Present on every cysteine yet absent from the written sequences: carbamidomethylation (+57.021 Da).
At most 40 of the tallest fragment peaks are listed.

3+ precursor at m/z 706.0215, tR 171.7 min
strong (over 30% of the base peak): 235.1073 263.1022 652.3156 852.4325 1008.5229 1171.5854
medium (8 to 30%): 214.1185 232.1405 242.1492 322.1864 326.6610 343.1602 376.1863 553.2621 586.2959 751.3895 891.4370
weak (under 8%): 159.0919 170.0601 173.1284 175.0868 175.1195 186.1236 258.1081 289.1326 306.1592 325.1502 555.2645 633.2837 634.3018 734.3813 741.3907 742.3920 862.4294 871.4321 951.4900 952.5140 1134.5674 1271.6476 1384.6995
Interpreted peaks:
| m/z | ion |
|---|---|
| 175.1195 | y1 +R |
| 232.1405 | y2 +G |
| 555.2645 | y5 +GHE |
| 652.3156 | y6 +P |
| 326.6610 | y6^2+ |
| 751.3895 | y7 +V |
| 852.4325 | y8 +T |
| 951.4900 | y9 +V |
| 1008.5229 | y10 +G |
| 1171.5854 | y11 +Y |
| 586.2959 | y11^2+ |
| 1384.6995 | y13 +NV |
| 742.3920 | y14^2+ +V |
| 263.1022 | b2 +DF |
| 376.1863 | b3 +L |
| 633.2837 | b5 +QE |
| 634.3018 | y6-18 |
| 862.4294 | y16-17^2+ |
| 235.1073 | a2 |
| 186.1236 | VN-28 internal |
| 214.1185 | VN internal |
| 242.1492 | LQ internal |
| 258.1081 | QE internal |
| 325.1502 | EVN-18 internal |
| 343.1602 | EVN internal |
Sequence: DFLQEVNVYGVTVPGHEGR
Posterior probability: 99%
Mass error: +2.0 ppm
Share of listed intensity explained: 83%
Cleavages seen: 13 of 18
From protein: Long-chain fatty acid transport protein 3 (SLC27A3, Q5K4L6)

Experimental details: Taxon: Homo sapiens. Sample details: material: peripheral blood mononuclear cell nuclear extract; treatment: none (nuclear proteome); extract: nuclear extract, FASP digest; method: label-free, SAX fractionation; fraction: SAX pH 4. Dissociation method: HCD.